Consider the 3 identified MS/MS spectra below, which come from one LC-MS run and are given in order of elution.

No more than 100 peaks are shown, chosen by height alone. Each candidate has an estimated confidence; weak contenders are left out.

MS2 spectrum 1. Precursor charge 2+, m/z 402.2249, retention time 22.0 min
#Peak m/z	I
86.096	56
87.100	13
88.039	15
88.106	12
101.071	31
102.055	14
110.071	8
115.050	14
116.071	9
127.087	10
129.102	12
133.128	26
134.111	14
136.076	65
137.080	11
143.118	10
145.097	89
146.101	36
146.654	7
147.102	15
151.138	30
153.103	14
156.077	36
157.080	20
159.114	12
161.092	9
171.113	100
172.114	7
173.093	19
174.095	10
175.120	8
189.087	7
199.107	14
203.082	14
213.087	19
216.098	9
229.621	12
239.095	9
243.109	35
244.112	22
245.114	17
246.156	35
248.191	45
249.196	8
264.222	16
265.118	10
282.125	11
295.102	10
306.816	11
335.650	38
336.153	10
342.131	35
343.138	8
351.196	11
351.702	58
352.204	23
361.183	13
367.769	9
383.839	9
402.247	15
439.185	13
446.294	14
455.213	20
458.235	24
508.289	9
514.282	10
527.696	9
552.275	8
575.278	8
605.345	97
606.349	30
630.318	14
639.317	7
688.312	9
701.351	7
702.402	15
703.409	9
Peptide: TPPDEIK(+4.03) (99%)
Modifications: a SILAC label on K7
Intensity explained: 39%
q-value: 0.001
Protein's organism: Homo sapiens
Neutral mass: 802.435 Da
What each peak is:
* 86.10 = L/I immonium
* 87.10 = L/I immonium 13C
* 88.04 = D immonium
* 102.06 = E immonium
* 133.13 = y1-H2O
* 134.11 = y1-NH3
* 151.14 = y1
* 171.11 = a2
* 172.11 = a2 13C
* 199.11 = b2
* 264.22 = y2
* 342.13 = internal PDE
* 351.70 = y6++
* 352.20 = y6++ 13C
* 439.19 = internal PPDE
* 455.21 = internal PDEI
* 508.29 = y4
* 605.35 = y5
* 606.35 = y5 13C
* 702.40 = y6
* 703.41 = y6 13C

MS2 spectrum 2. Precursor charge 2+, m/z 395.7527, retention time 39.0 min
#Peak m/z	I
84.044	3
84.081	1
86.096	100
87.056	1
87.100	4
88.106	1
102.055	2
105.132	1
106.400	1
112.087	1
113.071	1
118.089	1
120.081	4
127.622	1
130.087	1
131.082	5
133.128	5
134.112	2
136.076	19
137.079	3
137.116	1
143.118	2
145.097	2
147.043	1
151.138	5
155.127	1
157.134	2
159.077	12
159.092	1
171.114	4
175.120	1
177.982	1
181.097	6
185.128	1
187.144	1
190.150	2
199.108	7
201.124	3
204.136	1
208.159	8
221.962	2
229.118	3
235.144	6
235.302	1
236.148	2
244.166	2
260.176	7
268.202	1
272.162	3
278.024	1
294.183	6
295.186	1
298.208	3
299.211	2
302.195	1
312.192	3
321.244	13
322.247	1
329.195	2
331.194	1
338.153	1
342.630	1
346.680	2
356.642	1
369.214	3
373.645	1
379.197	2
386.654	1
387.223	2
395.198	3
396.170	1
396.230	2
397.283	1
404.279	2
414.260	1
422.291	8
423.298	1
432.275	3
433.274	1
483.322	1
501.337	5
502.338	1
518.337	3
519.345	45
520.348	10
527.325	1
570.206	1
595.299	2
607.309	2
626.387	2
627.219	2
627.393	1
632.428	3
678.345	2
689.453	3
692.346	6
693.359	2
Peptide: TGIPTLGK(+4.03) (99%)
Modifications: a SILAC label on K8
Intensity explained: 69%
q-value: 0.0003
Protein's organism: Homo sapiens
Neutral mass: 789.491 Da
What each peak is:
* 86.10 = L/I immonium
* 87.10 = L/I immonium 13C
* 131.08 = a2
* 133.13 = y1-H2O
* 134.11 = y1-NH3
* 143.12 = internal GI-CO
* 151.14 = y1
* 159.08 = b2
* 171.11 = internal GI
* 181.10 = internal PT-H2O
* 190.15 = y2-H2O
* 199.11 = internal PT
* 208.16 = y2
* 244.17 = a3
* 260.18 = y5++
* 272.16 = b3
* 294.18 = internal IPT-H2O
* 295.19 = internal IPT-H2O 13C
* 312.19 = internal IPT
* 321.24 = y3
* 322.25 = y3 13C
* 369.21 = b4
* 404.28 = y4-H2O
* 422.29 = y4
* 423.30 = y4 13C
* 501.34 = y5-H2O
* 502.34 = y5-H2O 13C
* 519.35 = y5
* 520.35 = y5 13C
* 632.43 = y6
* 689.45 = y7

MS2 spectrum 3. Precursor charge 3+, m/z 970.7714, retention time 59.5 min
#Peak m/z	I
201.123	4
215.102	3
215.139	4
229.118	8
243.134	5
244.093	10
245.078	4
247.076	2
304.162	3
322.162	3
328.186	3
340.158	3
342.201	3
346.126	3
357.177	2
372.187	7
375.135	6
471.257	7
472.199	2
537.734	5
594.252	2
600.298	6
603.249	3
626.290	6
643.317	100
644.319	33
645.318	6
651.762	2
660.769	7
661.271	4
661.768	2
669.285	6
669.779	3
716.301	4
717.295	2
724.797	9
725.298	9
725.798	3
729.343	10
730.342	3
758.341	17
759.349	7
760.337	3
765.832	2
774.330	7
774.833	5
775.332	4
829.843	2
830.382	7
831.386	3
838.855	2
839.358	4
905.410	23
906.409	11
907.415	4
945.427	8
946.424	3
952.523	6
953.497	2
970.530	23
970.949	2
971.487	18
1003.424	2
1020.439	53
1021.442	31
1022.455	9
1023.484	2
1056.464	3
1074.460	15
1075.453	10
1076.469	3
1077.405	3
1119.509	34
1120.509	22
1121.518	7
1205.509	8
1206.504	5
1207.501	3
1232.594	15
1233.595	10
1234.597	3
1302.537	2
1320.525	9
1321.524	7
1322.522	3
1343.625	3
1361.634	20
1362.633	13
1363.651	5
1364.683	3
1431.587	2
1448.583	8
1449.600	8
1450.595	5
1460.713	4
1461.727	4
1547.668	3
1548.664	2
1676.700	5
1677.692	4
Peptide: K(+114.04)EVEETDEMDQVELVDFDPNQER with an M+2 precursor (99%)
Modifications: a diglycine remnant of ubiquitin on K1
Intensity explained: 84%
Protein's organism: Homo sapiens
Neutral mass: 2909.292 Da (M+2 peak)
What each peak is:
* 201.12 = internal EV-CO
* 215.10 = internal VD
* 215.14 = internal EL-CO
* 229.12 = internal EV
* 243.13 = internal EL
* 244.09 = internal DQ
* 245.08 = internal DE
* 247.08 = internal MD
* 304.16 = y2
* 322.16 = y5++
* 328.19 = internal LVD
* 342.20 = internal VEL
* 346.13 = internal ETD
* 357.18 = internal QVE
* 372.19 = b2
* 375.14 = internal MDQ
* 471.26 = b3
* 537.73 = b8++
* 594.25 = b9-H2O++
* 600.30 = b4
* 603.25 = b9++
* 626.29 = y5-NH3
* 643.32 = y5
* 644.32 = y5 13C
* 645.32 = y5 13C2
* 651.76 = b10-H2O++
* 660.77 = b10++
* 661.27 = b10++ 13C
* 661.77 = b10++ 13C2
* 724.80 = b11++
* 725.30 = b11++ 13C
* 725.80 = b11++ 13C2
* 729.34 = b5
* 730.34 = b5 13C
* 758.34 = y6
* 759.35 = y6 13C
* 774.33 = b12++
* 774.83 = b12++ 13C
* 775.33 = b12++ 13C2
* 829.84 = b13-H2O++
* 830.38 = b6
* 831.39 = b6 13C
* 838.86 = b13++
* 839.36 = b13++ 13C
* 905.41 = y7
* 906.41 = y7 13C
* 907.42 = y7 13C2
* 945.43 = b7
* 946.42 = b7 13C
* 1003.42 = y8-NH3
* 1020.44 = y8
* 1021.44 = y8 13C
* 1074.46 = b8
* 1119.51 = y9
* 1120.51 = y9 13C
* 1121.52 = y9 13C2
* 1205.51 = b9
* 1206.50 = b9 13C
* 1207.50 = b9 13C2
* 1232.59 = y10
* 1233.60 = y10 13C
* 1234.60 = y10 13C2
* 1320.53 = b10
* 1321.52 = b10 13C
* 1322.52 = b10 13C2
* 1343.63 = y11-H2O
* 1361.63 = y11
* 1362.63 = y11 13C
* 1448.58 = b11
* 1460.71 = y12
* 1461.73 = y12 13C
* 1547.67 = b12
* 1548.66 = b12 13C
* 1676.70 = b13
* 1677.69 = b13 13C

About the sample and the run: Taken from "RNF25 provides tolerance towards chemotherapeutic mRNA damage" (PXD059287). Biological source: Homo sapiens. Sample details: strain: HAP1; material: cells; dose: 5 µM; time: 4 hours; extract: diGly (ubiquitin remnant) peptide enrichment. Enzymatic digestion was performed using trypsin. MS2 spectra: HCD, acquired on Q Exactive Plus.